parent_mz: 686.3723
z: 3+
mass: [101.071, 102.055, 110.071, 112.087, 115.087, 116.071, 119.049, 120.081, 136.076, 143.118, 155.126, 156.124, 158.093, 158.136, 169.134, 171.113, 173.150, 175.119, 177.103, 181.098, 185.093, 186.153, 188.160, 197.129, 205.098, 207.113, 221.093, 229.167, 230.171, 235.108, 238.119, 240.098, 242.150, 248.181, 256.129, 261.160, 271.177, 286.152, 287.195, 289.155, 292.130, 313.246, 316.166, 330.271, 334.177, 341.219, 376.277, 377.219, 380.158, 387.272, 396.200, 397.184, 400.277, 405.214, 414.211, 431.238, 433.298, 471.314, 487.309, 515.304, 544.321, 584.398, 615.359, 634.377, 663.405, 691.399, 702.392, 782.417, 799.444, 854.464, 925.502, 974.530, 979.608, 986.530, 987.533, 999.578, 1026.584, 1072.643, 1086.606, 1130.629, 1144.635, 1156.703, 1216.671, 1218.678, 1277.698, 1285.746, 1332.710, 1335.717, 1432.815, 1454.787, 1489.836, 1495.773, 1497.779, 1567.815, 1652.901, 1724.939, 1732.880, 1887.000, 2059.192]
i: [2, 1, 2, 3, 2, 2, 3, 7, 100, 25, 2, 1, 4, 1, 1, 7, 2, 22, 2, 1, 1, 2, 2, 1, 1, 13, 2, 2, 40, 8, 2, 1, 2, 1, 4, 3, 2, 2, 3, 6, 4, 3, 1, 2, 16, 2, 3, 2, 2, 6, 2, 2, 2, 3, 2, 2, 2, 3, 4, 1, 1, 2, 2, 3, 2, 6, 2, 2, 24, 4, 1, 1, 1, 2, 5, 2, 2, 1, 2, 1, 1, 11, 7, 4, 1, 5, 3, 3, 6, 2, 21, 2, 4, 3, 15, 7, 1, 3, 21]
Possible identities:
1. GIYAYGFEK(tmt)PSAIQQR, near certain
PTMs: a TMT 6/10/11-plex tag on K9
Monoisotopic mass: 2056.0945 Da
Error: +0.3 ppm
Share of listed intensity explained: 72%
Backbone bonds with an ion: 13 of 15
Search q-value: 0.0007
Observed mass: 2056.095 Da
Order taken from the database: G1-I2
Annotation:
* 175.119 = y1
* 431.238 = y3
* 544.321 = y4
* 615.359 = y5
* 702.392 = y6
* 799.444 = y7
* 1156.703 = y8
* 1285.746 = y9
* 1432.815 = y10
* 1489.836 = y11
* 1652.901 = y12
* 1887.000 = y14
* 171.113 = b2
* 334.177 = b3
* 405.214 = b4
* 158.093 = y1-NH3
* 286.152 = y2-NH3
* 414.211 = y3-NH3
* 782.417 = y7-NH3
* 634.377 = y9-H2O++
* 316.166 = b3-H2O
* 1495.773 = b12-H2O
* 143.118 = a2
* 377.219 = a4
* 177.103 = internal GF-CO
* 185.093 = internal PS
* 205.098 = internal GF
* 207.113 = internal YA-CO
* 221.093 = internal YG
* 235.108 = internal YA
* 238.119 = internal PSA-H2O
* 242.150 = internal IQ
* 256.129 = internal PSA
* 292.130 = internal AYG
* 487.309 = internal EK(tmt)
* 691.399 = internal GFEK(tmt)
* 101.071 = immonium Q
* 102.055 = immonium E
* 112.087 = immonium R-NH3
* 120.081 = immonium F
* 136.076 = immonium Y
* 230.171 = cleaved tag

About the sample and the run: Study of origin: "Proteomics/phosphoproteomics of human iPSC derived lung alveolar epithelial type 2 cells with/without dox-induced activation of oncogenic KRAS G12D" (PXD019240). Organism(s): Homo sapiens. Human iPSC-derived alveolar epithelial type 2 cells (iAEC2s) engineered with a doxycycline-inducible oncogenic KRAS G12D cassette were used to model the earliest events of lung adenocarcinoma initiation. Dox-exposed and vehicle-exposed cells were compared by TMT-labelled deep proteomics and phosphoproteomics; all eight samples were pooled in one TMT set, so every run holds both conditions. Experimental condition: strain: iPSC line with NKX2-1 GFP and SFTPC tdTomato reporters; material: iPSC-derived alveolar epithelial type 2 cells; genotype: doxycycline-inducible KRAS G12D in AAVS1; extract: whole proteome; tmt mix: doxycycline vs vehicle. The protease used was trypsin. The measurements were made on Q Exactive HF-X. Fragment m/z values are singly charged equivalents where a charge could be assigned, and as recorded otherwise.